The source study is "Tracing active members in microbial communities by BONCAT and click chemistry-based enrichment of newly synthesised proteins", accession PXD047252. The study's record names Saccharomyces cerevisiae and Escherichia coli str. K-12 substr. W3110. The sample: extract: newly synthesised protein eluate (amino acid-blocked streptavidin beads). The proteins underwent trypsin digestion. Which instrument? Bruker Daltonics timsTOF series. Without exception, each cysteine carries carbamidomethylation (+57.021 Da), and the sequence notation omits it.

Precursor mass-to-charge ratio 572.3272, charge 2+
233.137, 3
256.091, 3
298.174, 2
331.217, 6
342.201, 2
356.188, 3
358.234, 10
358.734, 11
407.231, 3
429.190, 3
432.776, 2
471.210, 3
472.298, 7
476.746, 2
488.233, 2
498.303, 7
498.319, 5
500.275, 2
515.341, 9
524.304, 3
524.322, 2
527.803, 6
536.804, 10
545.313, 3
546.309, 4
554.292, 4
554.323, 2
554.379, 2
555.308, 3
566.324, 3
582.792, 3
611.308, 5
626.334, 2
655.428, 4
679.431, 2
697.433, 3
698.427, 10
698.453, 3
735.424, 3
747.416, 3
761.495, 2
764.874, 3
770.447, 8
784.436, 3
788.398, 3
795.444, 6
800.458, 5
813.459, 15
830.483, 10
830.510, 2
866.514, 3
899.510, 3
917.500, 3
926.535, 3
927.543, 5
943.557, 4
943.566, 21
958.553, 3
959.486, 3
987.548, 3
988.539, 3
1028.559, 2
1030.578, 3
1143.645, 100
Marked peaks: 331.217: y2+ +RR, 515.341: y4+ +LA, 358.234: y6++ +SI, 830.483: y7+ +D, 943.566: y8+ +L, 536.804: y9++ +E, 429.190: b4+, 498.319: y4-NH3+, 697.433: y6-H2O+, 698.427: y6-NH3+, 813.459: y7-NH3+, 407.231: y7-NH3++, 926.535: y8-NH3+, 527.803: y9-H2O++, 611.308: b6-H2O+, 1143.645: p+
Rank 1: AELDSILARR
Conf.: almost certain, 99%
Formula: C48H86N16O16
Calculated monoisotopic mass: 1142.6408 Da
Mass error: -0.8 ppm
Matched intensity: 57%
Bonds covered: 6 of 9
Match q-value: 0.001
Protein match: Uronate isomerase (uxaC, Q8XAI7)
Location: 252-261
Taxon: Escherichia coli
Measured neutral mass: 1142.640 Da
Stretches of unproven order: S5-I6, L7-A8